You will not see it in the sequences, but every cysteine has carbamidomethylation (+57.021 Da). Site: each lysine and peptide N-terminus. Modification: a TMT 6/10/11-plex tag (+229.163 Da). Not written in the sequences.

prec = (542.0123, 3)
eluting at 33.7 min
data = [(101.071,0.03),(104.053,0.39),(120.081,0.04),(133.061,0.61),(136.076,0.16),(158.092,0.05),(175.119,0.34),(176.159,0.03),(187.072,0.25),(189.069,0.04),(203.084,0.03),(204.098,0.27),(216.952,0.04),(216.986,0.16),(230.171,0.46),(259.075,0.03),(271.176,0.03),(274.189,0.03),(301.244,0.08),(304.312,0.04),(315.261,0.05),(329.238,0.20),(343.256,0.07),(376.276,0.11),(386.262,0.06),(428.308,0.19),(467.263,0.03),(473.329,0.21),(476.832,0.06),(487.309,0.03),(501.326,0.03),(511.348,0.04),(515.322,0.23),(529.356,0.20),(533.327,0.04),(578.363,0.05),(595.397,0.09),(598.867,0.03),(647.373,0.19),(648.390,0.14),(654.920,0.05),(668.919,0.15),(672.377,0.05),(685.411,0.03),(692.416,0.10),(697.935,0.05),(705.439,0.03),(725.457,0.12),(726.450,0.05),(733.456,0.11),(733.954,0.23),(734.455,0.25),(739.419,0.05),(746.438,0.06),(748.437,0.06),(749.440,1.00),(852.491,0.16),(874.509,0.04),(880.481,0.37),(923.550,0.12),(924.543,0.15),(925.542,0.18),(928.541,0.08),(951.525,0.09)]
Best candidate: VVDEKPPIIR
Posterior probability: 99%
Other contenders: none
Theoretical neutral mass: 1623.0125 Da
Mass error: +1.6 ppm
Explained intensity: 26%
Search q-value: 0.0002
Source protein: Apoptotic chromatin condensation inducer in the nucleus (Acin1, E9PST5)
Position in protein: 320-329
Taxon: Rattus norvegicus
Observed mass: 1623.015 Da
Identified fragments:
158.092 y1-NH3
175.119 y1
230.171 cleaved tag
271.176 y2-NH3
301.244 a1
329.238 b1
428.308 b2
476.832 y6(2+)
515.322 b5(2+)
578.363 y5-NH3
595.397 y5
598.867 y8(2+)
648.390 y9(2+)
668.919 b8(2+)
672.377 b4
725.457 b9(2+)

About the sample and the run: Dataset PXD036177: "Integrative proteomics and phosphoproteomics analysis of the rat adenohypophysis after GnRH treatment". The sample is from Rattus norvegicus. Sample conditions: material: adenohypophysis; multiplexed conditions: negative control and GnRH (gonadorelin) treated. Digested with trypsin. The instrument in this experiment was Q Exactive HF; ions were fragmented by HCD.